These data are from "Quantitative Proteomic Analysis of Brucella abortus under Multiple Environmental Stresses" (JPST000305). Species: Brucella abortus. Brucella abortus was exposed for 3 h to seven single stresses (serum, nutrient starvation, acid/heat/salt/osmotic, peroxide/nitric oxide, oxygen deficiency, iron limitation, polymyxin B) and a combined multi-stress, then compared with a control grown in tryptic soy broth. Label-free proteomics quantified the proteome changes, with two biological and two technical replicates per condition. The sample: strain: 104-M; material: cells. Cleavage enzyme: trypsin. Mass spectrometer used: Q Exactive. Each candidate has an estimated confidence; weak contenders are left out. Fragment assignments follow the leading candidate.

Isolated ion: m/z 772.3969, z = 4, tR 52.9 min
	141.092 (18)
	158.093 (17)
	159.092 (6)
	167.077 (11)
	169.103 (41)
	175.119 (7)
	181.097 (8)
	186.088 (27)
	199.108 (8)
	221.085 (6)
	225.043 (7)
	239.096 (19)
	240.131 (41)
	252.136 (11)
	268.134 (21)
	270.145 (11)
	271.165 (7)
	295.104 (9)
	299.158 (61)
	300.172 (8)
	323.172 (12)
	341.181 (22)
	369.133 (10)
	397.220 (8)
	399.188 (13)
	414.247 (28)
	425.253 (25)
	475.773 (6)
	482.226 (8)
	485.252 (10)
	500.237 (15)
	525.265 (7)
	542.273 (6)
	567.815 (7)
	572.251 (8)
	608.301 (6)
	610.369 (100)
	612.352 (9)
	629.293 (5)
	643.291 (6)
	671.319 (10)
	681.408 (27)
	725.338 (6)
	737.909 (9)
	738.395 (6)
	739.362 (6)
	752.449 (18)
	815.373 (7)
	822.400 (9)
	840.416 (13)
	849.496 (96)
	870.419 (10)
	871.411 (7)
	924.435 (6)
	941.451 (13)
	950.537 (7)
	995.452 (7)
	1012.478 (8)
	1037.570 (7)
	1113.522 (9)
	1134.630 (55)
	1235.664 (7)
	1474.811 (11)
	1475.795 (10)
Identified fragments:
175.12 y1 +R
414.25 y4 +PAA
610.37 y6 +PV
681.41 y7 +A
752.45 y8 +A
849.50 y9 +P
425.25 y9(2+)
950.54 y10 +T
475.77 y10(2+)
1037.57 y11 +S
1134.63 y12 +P
567.82 y12(2+)
1235.66 y13 +T
1474.81 y16 +PAA
737.91 y16(2+)
186.09 b2 +NA
485.25 b4 +IW
542.27 b5 +G
671.32 b6 +E
870.42 b8 +AQ
941.45 b9 +A
1012.48 b10 +A
1113.52 b11 +T
300.17 y3-17
397.22 y4-17
725.34 b7-17
924.44 b9-17
995.45 b10-17
158.09 a2
181.10 internal TP-18
199.11 internal TP
252.14 internal ATP-18
270.15 internal ATP
341.18 internal AATP
399.19 internal PTAE
500.24 internal PTAET
525.27 internal PAATPS
159.09 immonium W
Likeliest peptide: NAIWGEAQAATPTAETPAATPSTPAAPVPAAR (0.99)
Mods: none
Elemental formula: C135H212N38O45
Monoisotopic mass: 3085.5469 Da
Explained intensity: 64%
Cleavages seen: 19 of 31
Protein match: DUF3597 domain-containing protein (BruAb2_0856, Q577D7)
Position in protein: 9-40
Species: Brucella abortus
Neutral mass: 3085.558 Da